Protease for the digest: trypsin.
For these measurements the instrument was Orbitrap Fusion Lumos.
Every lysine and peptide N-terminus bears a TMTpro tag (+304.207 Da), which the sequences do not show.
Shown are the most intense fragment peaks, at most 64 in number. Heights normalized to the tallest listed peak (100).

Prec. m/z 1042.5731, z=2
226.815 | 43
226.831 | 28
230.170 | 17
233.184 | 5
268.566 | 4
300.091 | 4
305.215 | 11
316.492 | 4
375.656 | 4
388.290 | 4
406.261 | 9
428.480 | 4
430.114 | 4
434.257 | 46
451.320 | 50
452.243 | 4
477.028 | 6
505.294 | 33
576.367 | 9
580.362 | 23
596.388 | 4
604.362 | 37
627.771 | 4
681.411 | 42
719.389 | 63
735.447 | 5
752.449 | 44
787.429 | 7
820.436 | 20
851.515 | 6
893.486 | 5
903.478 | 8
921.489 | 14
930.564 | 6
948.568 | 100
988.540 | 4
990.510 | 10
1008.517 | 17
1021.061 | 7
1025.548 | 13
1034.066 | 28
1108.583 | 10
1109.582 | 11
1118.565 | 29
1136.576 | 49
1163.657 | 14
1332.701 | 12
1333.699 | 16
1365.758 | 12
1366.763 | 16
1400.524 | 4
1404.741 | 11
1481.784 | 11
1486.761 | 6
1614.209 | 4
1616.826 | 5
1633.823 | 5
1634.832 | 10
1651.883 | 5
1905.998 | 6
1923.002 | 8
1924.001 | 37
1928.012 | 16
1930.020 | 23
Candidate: EAVDTTSQPVATEK 0.99
Matched intensity: 71%
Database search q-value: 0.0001
Neutral mass: 2083.132 Da
Peak identities:
y6 948.568
b4 719.389
y1 451.320
b8 1136.576
b1 434.257
y4 752.449
y3 681.411
b3 604.362
b2 505.294
b8-H2O 1118.565
parent-NH3++ 1034.066
y2 580.362
b5 820.436
b7 1008.517
b10 13C 1333.699
y10 13C 1366.763
b6 921.489
y8 1163.657
b10 1332.701
y10 1365.758
cleaved tag 305.215
a8 13C 1109.582
a8 1108.583
b7-H2O 990.510
a3 576.367
a1 406.261
b6-H2O 903.478
y6-H2O 930.564
b12-H2O 1486.761
y5 851.515
b13 1633.823
a6 893.486